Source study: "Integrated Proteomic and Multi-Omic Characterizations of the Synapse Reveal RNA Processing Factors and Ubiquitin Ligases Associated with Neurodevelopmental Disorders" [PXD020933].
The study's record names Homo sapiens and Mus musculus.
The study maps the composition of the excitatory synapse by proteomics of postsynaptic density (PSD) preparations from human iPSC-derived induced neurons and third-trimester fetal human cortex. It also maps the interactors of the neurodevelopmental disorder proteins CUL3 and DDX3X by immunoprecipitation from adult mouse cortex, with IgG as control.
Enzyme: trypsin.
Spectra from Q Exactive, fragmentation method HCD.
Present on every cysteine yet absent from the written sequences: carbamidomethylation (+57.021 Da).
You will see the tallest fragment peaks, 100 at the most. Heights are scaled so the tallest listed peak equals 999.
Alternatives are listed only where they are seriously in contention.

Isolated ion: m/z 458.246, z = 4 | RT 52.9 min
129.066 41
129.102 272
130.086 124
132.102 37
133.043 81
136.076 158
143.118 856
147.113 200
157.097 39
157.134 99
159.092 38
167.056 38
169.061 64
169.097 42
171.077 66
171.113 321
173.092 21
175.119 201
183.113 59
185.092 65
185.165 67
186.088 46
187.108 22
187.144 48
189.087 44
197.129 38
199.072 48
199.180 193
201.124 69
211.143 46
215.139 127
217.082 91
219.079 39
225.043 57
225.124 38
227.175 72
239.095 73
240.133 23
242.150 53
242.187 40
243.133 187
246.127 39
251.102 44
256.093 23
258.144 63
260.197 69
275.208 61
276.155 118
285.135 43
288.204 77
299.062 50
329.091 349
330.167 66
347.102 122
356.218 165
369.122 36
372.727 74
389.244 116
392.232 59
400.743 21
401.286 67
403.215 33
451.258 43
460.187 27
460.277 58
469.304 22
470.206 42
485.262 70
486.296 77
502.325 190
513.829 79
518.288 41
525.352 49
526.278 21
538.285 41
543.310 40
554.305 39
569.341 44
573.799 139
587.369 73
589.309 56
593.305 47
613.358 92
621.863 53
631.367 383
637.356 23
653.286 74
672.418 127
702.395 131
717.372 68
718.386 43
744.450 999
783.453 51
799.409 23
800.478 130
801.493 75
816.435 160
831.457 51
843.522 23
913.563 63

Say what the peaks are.
y1+ +K: 147.113
y2+ +K: 275.208
y4+ +HL: 525.352
y5+ +F: 672.418
y6+ +Q: 800.478
y6++: 400.743
y7+ +I: 913.563
y8++ +L: 513.829
y10++ +SE: 621.863
b3+ +EGC: 347.102
b4+ +L: 460.187
y1-H2O+: 129.102
y1-NH3+: 130.086
y6-NH3+: 783.453
y6-NH3++: 392.232
y9-H2O++: 569.341
b2-H2O+: 169.061
b3-H2O+: 329.091
imm. C(cam): 133.043

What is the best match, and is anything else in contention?
* EGCLQSELIQFHLKK, 0.99

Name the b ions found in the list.
b3 and b4.